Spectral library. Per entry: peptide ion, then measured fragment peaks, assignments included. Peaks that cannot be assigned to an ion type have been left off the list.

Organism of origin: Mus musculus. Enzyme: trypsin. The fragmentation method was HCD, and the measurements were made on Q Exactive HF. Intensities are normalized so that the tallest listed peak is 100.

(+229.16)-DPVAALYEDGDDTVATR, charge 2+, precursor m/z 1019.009
175.119,20 <y1>
230.170,21 <whole tag>
345.197,100 <b1>
442.250,9 <b2>
513.324,12 <a3>
541.319,20 <b3>
547.320,42 <y5>
612.356,26 <b4>
662.347,29 <y6>
683.393,31 <b5>
796.478,24 <b6>
834.396,43 <y8>
949.421,10 <y9>
959.541,9 <b7>
1078.464,8 <y10>
1088.584,7 <b8>
1203.612,15 <b9>
1241.530,15 <y11>
1354.615,11 <y12>
1375.660,7 <b11>
1425.651,12 <y13>
1490.689,8 <b12>
1496.686,12 <y14>
1497.690,12 <y14 iso1>
1692.809,32 <y16>
1693.812,40 <y16 iso1>
Match confidence: 99%